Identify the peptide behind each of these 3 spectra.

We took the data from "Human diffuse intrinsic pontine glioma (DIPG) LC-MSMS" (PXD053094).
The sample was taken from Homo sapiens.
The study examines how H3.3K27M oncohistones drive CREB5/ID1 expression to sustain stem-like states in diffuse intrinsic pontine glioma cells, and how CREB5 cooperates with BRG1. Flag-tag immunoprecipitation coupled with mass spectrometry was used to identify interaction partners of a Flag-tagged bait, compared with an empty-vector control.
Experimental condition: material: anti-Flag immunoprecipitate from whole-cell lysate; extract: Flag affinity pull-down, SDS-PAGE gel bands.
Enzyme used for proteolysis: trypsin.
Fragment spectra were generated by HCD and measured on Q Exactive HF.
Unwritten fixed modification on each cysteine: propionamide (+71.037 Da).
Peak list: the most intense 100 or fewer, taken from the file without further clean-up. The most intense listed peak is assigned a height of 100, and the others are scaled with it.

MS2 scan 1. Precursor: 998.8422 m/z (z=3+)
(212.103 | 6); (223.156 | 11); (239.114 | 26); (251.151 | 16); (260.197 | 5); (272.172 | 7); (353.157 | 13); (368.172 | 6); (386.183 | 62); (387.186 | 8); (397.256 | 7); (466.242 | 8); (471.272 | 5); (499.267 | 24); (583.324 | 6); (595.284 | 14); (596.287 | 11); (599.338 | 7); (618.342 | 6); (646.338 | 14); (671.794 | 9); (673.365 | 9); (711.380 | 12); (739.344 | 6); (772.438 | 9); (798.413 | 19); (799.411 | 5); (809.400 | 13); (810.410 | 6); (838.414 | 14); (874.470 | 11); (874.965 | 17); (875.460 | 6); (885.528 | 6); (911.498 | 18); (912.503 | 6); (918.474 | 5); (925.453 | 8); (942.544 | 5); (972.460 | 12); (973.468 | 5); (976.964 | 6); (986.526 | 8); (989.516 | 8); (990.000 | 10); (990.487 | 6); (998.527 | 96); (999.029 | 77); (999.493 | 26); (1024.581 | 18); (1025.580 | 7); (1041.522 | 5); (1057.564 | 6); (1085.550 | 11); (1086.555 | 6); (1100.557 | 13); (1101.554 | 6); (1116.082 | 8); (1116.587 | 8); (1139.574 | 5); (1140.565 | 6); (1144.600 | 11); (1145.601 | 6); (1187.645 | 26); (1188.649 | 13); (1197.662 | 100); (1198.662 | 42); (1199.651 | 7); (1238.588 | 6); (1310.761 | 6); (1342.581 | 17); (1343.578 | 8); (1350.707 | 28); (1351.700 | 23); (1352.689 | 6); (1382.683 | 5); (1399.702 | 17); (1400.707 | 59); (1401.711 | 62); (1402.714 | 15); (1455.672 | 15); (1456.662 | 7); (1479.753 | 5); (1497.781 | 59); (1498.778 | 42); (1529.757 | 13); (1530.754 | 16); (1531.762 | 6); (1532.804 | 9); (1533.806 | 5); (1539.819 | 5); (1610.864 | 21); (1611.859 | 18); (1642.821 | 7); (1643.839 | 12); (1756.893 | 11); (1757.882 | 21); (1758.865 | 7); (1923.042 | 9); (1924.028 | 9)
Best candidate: HLMELDVSCNEIQTIPSQIGNLEALR, 99%
Fragment assignments:
| m/z | ion |
|---|---|
| 223.156 | a2 |
| 251.151 | b2 |
| 599.338 | y11²⁺ |
| 671.794 | b11²⁺ |
| 739.344 | b6 |
| 772.438 | y7 |
| 838.414 | b7 |
| 885.528 | y8 |
| 925.453 | b8 |
| 1140.565 | b20²⁺ |
| 1197.662 | y11 |
| 1198.662 | y11 M+1 |
| 1310.761 | y12 |
| 1342.581 | b11 |
| 1343.578 | b11 M+1 |
| 1401.711 | b25-H2O²⁺ |
| 1455.672 | b12 |
| 1456.662 | b12 M+1 |
| 1539.819 | y14 |

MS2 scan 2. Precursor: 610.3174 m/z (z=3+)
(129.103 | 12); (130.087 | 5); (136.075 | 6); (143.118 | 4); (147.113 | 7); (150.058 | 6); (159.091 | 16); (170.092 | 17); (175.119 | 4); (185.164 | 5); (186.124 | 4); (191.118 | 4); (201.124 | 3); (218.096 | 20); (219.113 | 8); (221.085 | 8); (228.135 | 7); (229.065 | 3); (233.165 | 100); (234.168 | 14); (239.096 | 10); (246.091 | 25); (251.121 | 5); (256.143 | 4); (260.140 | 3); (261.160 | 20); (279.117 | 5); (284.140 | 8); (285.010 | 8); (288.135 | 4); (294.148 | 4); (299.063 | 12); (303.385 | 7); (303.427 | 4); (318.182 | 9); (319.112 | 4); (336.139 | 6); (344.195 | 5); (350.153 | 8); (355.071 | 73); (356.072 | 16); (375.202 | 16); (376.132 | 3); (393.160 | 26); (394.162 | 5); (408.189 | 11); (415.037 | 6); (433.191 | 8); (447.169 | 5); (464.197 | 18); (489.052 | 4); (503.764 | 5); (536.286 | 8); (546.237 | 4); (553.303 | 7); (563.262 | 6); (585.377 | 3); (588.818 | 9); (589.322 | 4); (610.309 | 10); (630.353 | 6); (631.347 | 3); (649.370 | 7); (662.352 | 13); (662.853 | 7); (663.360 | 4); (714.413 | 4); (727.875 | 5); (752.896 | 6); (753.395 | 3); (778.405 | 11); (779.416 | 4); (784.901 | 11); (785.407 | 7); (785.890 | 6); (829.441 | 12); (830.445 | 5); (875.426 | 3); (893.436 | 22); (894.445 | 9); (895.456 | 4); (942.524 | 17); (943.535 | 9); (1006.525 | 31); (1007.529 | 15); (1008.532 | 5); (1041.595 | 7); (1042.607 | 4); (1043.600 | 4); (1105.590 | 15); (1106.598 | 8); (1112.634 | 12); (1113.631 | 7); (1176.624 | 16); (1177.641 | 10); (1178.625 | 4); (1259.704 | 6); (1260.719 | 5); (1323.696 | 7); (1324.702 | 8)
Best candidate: FINMFAVLDELKNM(+15.99)K, 99%
Fragment assignments:
| m/z | ion |
|---|---|
| 129.103 | y1-H2O |
| 130.087 | y1-NH3 |
| 147.113 | y1 |
| 233.165 | a2 |
| 234.168 | a2 M+1 |
| 261.160 | b2 |
| 294.148 | y2 |
| 318.182 | int(FAV) |
| 344.195 | y3-CH4SO |
| 350.153 | int(MFA) |
| 375.202 | b3 |
| 393.160 | int(NMF) |
| 394.162 | int(NMF) M+1 |
| 408.189 | y3 |
| 464.197 | int(NMFA) |
| 503.764 | y8²⁺ |
| 536.286 | y4 |
| 553.303 | y9²⁺ |
| 588.818 | y10²⁺ |
| 589.322 | y10²⁺ M+1 |
| 630.353 | y11-CH4SO²⁺ |
| 649.370 | y5 |
| 662.352 | y11²⁺ |
| 662.853 | y11²⁺ M+1 |
| 663.360 | y11²⁺ M+2 |
| 714.413 | y6-CH4SO |
| 727.875 | y12²⁺ |
| 752.896 | y13-CH4SO²⁺ |
| 753.395 | y13-CH4SO²⁺ M+1 |
| 778.405 | y6 |
| 784.901 | y13²⁺ |
| 785.407 | y13²⁺ M+1 |
| 829.441 | y7-CH4SO |
| 830.445 | y7-CH4SO M+1 |
| 875.426 | y7-H2O |
| 893.436 | y7 |
| 894.445 | y7 M+1 |
| 895.456 | y7 M+2 |
| 942.524 | y8-CH4SO |
| 943.535 | y8-CH4SO M+1 |
| 1006.525 | y8 |
| 1007.529 | y8 M+1 |
| 1008.532 | y8 M+2 |
| 1041.595 | y9-CH4SO |
| 1042.607 | y9-CH4SO M+1 |
| 1105.590 | y9 |
| 1106.598 | y9 M+1 |
| 1112.634 | y10-CH4SO |
| 1113.631 | y10-CH4SO M+1 |
| 1176.624 | y10 |
| 1259.704 | y11-CH4SO |
| 1323.696 | y11 |
| 1324.702 | y11 M+1 |

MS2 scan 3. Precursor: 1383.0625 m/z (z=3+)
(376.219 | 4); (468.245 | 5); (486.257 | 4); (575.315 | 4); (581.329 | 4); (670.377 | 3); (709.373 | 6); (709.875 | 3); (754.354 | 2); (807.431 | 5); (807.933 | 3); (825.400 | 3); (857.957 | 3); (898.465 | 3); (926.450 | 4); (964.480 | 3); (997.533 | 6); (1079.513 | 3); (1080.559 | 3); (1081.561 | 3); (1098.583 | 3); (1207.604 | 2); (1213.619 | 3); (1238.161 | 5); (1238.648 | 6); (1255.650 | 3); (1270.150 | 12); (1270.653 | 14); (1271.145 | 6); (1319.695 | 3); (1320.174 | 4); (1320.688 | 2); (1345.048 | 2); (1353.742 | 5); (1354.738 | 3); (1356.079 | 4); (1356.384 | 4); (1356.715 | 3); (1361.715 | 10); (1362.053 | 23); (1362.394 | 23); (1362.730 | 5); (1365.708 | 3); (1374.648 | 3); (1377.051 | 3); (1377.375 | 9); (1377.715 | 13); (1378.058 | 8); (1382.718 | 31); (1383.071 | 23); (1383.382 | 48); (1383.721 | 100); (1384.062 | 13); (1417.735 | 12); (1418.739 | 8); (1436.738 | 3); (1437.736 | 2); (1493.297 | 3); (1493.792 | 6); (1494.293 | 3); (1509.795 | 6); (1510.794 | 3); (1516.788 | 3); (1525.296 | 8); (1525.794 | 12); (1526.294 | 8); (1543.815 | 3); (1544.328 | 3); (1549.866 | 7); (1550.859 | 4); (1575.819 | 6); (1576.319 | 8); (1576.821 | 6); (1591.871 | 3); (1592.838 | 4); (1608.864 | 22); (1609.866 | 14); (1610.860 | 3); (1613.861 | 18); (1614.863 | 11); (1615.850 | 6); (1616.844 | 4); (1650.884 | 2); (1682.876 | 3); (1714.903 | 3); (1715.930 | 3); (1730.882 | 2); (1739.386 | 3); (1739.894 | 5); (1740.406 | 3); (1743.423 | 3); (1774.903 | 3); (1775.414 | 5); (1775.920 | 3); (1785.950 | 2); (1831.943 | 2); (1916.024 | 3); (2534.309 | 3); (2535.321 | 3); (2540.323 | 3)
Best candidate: DGVLTLANNVTPAKDVPPLSETEATPVPIKDM(+15.99)EIAQTQK, 99%
Fragment assignments:
| m/z | ion |
|---|---|
| 376.219 | y3 |
| 468.245 | b5-H2O |
| 486.257 | b5 |
| 575.315 | y5 |
| 581.329 | b6-H2O |
| 670.377 | b7 |
| 709.373 | y12²⁺ |
| 709.875 | y12²⁺ M+1 |
| 807.431 | y14²⁺ |
| 807.933 | y14²⁺ M+1 |
| 857.957 | y15²⁺ |
| 898.465 | b9 |
| 964.480 | y8 |
| 997.533 | b10 |
| 1079.513 | y9 |
| 1080.559 | b11-H2O |
| 1081.561 | b11-NH3 |
| 1098.583 | b11 |
| 1207.604 | y10 |
| 1238.161 | y23-CH4SO²⁺ |
| 1270.150 | y23²⁺ |
| 1270.653 | y23²⁺ M+1 |
| 1271.145 | y23²⁺ M+2 |
| 1319.695 | y24²⁺ |
| 1353.742 | y12-CH4SO |
| 1354.738 | y12-CH4SO M+1 |
| 1361.715 | precursor-CH4SO³⁺ |
| 1362.053 | precursor-CH4SO³⁺ M+1 |
| 1362.394 | precursor-CH4SO³⁺ M+2 |
| 1362.730 | precursor-CH4SO³⁺ M+3 |
| 1365.708 | b27²⁺ |
| 1377.051 | precursor-H2O³⁺ |
| 1377.375 | precursor-NH3³⁺ |
| 1377.715 | precursor-NH3³⁺ M+1 |
| 1378.058 | precursor-NH3³⁺ M+2 |
| 1417.735 | y12 |
| 1418.739 | y12 M+1 |
| 1493.297 | y28-CH4SO²⁺ |
| 1493.792 | y28-CH4SO²⁺ M+1 |
| 1494.293 | y28-CH4SO²⁺ M+2 |
| 1509.795 | b15 |
| 1510.794 | b15 M+1 |
| 1516.788 | y13 |
| 1525.296 | y28²⁺ |
| 1525.794 | y28²⁺ M+1 |
| 1526.294 | y28²⁺ M+2 |
| 1543.815 | y29-CH4SO²⁺ |
| 1544.328 | y29-CH4SO²⁺ M+1 |
| 1549.866 | y14-CH4SO |
| 1550.859 | y14-CH4SO M+1 |
| 1575.819 | y29²⁺ |
| 1576.319 | y29²⁺ M+1 |
| 1576.821 | y29²⁺ M+2 |
| 1608.864 | b16 |
| 1609.866 | b16 M+1 |
| 1610.860 | b16 M+2 |
| 1613.861 | y14 |
| 1614.863 | y14 M+1 |
| 1714.903 | y15 |
| 1730.882 | y32-NH3²⁺ |
| 1739.386 | y32²⁺ |
| 1739.894 | y32²⁺ M+1 |
| 1740.406 | y32²⁺ M+2 |
| 1774.903 | y33²⁺ |
| 1775.414 | y33²⁺ M+1 |
| 1775.920 | y33²⁺ M+2 |
| 1785.950 | y16 |
| 1916.024 | b19 |
| 2534.309 | b25 |
| 2535.321 | b25 M+1 |